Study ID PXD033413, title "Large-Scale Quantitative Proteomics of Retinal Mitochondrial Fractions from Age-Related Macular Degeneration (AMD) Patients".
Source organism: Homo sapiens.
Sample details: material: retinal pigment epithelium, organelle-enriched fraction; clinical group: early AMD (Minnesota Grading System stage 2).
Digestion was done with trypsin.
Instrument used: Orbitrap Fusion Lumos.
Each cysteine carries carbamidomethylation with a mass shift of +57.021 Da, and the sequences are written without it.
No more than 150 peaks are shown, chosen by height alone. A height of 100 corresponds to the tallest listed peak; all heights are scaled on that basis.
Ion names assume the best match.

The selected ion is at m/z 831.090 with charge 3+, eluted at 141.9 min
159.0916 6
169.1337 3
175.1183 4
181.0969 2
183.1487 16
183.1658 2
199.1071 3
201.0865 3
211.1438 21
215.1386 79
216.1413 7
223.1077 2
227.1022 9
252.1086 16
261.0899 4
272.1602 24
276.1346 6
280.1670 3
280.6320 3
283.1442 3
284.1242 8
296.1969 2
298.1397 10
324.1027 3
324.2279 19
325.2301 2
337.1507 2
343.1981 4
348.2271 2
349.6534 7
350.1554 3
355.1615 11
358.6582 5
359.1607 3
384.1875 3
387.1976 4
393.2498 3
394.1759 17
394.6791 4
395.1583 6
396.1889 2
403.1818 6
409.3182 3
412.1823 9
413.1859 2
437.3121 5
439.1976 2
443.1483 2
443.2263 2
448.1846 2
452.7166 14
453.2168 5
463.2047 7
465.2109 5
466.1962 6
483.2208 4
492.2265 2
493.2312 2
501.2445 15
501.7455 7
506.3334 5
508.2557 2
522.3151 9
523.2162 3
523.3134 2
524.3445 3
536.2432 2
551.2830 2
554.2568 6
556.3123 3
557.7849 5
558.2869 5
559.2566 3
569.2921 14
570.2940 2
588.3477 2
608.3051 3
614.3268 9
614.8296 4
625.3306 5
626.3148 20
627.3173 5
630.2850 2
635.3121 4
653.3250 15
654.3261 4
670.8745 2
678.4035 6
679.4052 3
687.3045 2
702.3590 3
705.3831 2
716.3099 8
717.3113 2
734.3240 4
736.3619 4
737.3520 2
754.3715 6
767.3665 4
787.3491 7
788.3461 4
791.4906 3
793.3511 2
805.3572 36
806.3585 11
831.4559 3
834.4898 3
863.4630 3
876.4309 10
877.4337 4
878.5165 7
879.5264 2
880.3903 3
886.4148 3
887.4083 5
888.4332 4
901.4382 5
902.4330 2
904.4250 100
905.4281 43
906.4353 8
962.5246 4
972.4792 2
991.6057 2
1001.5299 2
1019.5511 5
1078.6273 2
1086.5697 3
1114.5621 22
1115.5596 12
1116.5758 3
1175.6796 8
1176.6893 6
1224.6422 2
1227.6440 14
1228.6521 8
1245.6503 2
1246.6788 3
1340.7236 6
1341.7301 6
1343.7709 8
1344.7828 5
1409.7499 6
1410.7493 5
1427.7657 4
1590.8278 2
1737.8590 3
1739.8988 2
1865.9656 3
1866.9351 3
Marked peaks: {"183.1487": "internal PL-CO", "199.1071": "internal PE-CO", "201.0865": "internal EA", "211.1438": "internal PL", "215.1386": "y2", "216.1413": "y2 isotope", "227.1022": "internal PE", "252.1086": "b2", "272.1602": "y3", "276.1346": "internal FQ", "280.6320": "b6++", "284.1242": "internal GPE", "298.1397": "internal PEA", "324.2279": "internal PLL", "325.2301": "internal PLL isotope", "343.1981": "y4", "355.1615": "internal GPEA", "358.6582": "b8-H2O++", "359.1607": "b8-H2O++ isotope", "394.1759": "b9-H2O++", "394.6791": "b9-H2O++ isotope", "396.1889": "internal PGGPS", "403.1818": "b9++", "412.1823": "internal QGPE", "413.1859": "internal QGPE isotope", "437.3121": "internal PLLL", "439.1976": "internal YFQ", "452.7166": "b10++", "453.2168": "b10++ isotope", "463.2047": "b5", "483.2208": "internal PGGPSS", "501.2445": "b11++", "501.7455": "b11++ isotope", "524.3445": "internal PLLLS", "551.2830": "y6-H2O", "557.7849": "b12++", "558.2869": "b12++ isotope", "569.2921": "y6", "570.2940": "y6 isotope", "608.3051": "y7-H2O", "614.3268": "b13++", "614.8296": "b13++ isotope", "626.3148": "y7", "627.3173": "y7 isotope", "670.8745": "b14++", "705.3831": "b15-H2O++", "716.3099": "b8-H2O", "717.3113": "b8-H2O isotope", "734.3240": "b8", "736.3619": "y8-H2O", "737.3520": "y8-NH3", "754.3715": "y8", "787.3491": "b9-H2O", "788.3461": "b9-H2O isotope", "805.3572": "b9", "806.3585": "b9 isotope", "876.4309": "a10", "877.4337": "a10 isotope", "886.4148": "b10-H2O", "901.4382": "y9", "904.4250": "b10", "905.4281": "b10 isotope", "906.4353": "b10 2nd isotope", "1086.5697": "a12", "1114.5621": "b12", "1115.5596": "b12 isotope", "1227.6440": "b13", "1228.6521": "b13 isotope", "1340.7236": "b14", "1341.7301": "b14 isotope", "1409.7499": "b15-H2O", "1410.7493": "b15-H2O isotope", "1427.7657": "b15", "1590.8278": "b16", "1865.9656": "b18"}
Call: HNPGGPSSAVPLLLSYFQGPEAGPV
Estimated probability: 99%
PTMs: none | Elemental formula: C114H171N29O34 | Calculated mass: 2490.2543 Da | Matched intensity: 74% | Backbone bonds with an ion: 18 of 24 | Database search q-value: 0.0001 | From protein: Retinol-binding protein 3 (RBP3, P10745) | Location: 480-504 | Organism: Homo sapiens | Residues whose order the peaks leave open: H1-N2, P3-G5, P20-E21, P24-V25